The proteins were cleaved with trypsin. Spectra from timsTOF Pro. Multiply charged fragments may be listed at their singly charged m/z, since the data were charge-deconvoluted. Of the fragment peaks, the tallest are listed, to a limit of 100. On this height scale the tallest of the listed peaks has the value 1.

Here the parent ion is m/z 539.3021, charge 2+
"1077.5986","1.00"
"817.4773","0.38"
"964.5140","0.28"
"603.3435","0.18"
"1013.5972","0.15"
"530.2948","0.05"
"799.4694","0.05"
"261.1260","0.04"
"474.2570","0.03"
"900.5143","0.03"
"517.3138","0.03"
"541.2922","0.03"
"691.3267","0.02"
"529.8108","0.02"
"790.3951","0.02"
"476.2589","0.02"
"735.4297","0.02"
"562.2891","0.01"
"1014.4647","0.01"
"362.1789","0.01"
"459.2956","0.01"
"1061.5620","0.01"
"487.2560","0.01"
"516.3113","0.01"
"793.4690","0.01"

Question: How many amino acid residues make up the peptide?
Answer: Its length is 8 residues.

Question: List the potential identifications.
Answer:
* IM[Oxidation]K[hydroxyisobutyryl]SEVLR (90%)

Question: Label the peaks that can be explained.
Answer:
p	1077.5986
y6	817.4773
y7	964.5140
y5	603.3435
p-H2O++	530.2948
y6-H2O	799.4694
b2	261.1260
y7-CH4SO	900.5143
b5	691.3267
b6	790.3951
b4	562.2891
y4	516.3113

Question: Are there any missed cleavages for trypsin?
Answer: Zero.

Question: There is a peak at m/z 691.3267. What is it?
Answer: For m/z 691.3267, the assignment is b5: the first 5 residues (IMKSE), charge 1+.